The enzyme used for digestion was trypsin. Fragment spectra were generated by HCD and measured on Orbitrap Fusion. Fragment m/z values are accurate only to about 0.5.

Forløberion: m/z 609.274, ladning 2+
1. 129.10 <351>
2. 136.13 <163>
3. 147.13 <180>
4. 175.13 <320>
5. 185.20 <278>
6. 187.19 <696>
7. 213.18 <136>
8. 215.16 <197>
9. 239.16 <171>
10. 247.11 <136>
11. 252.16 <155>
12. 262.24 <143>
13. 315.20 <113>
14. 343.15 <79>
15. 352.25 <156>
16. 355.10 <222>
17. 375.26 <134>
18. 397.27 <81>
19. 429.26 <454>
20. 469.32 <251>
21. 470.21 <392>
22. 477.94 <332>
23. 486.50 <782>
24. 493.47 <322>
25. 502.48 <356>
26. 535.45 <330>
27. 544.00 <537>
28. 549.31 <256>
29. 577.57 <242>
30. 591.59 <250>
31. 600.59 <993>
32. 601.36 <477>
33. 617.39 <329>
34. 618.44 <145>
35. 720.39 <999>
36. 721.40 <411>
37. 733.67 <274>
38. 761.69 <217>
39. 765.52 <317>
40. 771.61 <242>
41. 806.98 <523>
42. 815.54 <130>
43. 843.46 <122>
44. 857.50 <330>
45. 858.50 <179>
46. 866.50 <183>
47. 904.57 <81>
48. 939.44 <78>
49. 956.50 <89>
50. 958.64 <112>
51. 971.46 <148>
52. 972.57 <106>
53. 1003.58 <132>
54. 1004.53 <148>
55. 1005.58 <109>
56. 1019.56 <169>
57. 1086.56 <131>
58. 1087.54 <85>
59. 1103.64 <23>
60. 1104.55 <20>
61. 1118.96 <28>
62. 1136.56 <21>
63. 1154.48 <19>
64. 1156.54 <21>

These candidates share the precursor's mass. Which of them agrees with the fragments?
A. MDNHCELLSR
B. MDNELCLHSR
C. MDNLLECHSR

The answer is A. A count of matched b and y ions gives 15 for A, 10 for B and 11 for C.

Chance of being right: 99%
Fragment ions: 175.13 y1, 247.11 b2, 262.24 y2, 343.15 b3-H2O, 375.26 y3, 429.26 y7^2+, 470.21 a4, 486.50 y8^2+, 544.00 y9^2+, 600.59 p-H2O^2+, 617.39 y5, 618.44 y5 iso1, 720.39 y6, 721.40 y6 iso1, 843.46 b7, 857.50 y7, 858.50 y7 iso1, 939.44 b8-NH3, 956.50 b8, 971.46 y8, 972.57 y8 iso1, 1086.56 y9, 1087.54 y9 iso1